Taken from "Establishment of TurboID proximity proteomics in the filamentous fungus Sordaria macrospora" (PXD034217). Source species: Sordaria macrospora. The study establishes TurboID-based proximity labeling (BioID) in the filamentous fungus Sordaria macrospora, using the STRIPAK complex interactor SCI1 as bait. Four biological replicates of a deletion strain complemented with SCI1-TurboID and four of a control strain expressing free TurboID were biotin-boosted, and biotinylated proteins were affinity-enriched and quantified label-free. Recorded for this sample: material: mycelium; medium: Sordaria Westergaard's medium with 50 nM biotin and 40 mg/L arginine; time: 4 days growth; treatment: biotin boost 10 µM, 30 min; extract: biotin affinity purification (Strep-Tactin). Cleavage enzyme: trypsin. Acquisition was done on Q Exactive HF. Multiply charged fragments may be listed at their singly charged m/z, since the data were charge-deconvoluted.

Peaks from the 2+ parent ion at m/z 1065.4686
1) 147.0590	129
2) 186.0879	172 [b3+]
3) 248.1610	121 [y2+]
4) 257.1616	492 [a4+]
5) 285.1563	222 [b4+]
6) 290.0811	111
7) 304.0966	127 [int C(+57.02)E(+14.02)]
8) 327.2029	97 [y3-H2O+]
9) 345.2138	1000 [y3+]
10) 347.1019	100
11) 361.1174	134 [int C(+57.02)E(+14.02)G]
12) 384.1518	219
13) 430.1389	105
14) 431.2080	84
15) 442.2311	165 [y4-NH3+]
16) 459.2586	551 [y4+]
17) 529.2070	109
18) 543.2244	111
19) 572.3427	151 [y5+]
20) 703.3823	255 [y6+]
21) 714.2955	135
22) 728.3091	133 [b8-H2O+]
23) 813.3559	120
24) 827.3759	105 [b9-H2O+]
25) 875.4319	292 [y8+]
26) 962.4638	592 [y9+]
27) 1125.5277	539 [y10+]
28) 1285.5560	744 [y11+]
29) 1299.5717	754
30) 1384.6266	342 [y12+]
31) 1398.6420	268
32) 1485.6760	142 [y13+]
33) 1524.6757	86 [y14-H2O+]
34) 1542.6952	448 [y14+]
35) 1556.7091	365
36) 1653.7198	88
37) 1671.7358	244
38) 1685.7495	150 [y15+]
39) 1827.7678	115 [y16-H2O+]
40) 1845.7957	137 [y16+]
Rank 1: AGGVC(+57.02)E(+14.02)GTVC(+57.02)YSGDMLNPTK, 0.90
Modifications: carbamidomethylation on C5, methylation on E6 and carbamidomethylation on C10; Elemental formula: C87H140N24O32S3; Calculated monoisotopic mass: 2128.9228 Da; Precursor error: -0.1 ppm; Matched intensity: 71%; Bond coverage: 15 of 19; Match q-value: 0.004; Taxon: Sordaria macrospora; Observed mass: 2128.923 Da